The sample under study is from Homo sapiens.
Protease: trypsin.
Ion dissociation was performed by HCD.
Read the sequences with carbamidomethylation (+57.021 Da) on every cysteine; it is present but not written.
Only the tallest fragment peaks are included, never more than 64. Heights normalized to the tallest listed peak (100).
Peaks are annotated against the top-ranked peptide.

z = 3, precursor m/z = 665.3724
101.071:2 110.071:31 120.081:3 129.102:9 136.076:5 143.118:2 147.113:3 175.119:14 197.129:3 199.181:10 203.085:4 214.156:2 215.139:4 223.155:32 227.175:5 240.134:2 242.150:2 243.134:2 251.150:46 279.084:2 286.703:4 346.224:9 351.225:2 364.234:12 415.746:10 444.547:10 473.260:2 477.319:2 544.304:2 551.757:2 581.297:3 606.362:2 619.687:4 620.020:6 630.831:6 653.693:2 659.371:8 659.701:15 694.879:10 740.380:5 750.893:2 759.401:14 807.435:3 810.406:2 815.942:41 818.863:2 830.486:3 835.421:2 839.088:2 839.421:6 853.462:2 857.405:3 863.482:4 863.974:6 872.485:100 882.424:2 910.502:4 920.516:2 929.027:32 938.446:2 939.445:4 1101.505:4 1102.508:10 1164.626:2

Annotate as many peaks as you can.
y1 +R = 175.12 | y4++ +LRK = 286.70 | y5++ +E = 351.23 | y6 +E = 830.49 | y6++ = 415.75 | y7++ +D = 473.26 | y9++ +SE = 581.30 | y10++ +V = 630.83 | y11++ +K = 694.88 | y12++ +E = 759.40 | y13++ +L = 815.94 | y14++ +I = 872.49 | y15++ +L = 929.03 | y15+++ = 619.69 | b2 +HL = 251.15 | b3 +I = 364.23 | b4 +L = 477.32 | b5 +E = 606.36 | b10 = 1164.63 | b15++ = 910.50 | y12-NH3++ = 750.89 | y13-NH3++ = 807.44 | y14-H2O++ = 863.48 | y14-NH3++ = 863.97 | y15-NH3++ = 920.52 | b3-H2O = 346.22 | a2 = 223.16 | parent-H2O+++ = 659.37 | parent-NH3+++ = 659.70 | internal LI-CO = 199.18 | internal LE-CO = 215.14 | internal LI = 227.18 | internal LE = 243.13 | imm. H = 110.07 | y15+++ iso1 = 620.02

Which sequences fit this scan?
HLILEKVSEDEELRKR
Estimated probability: 99%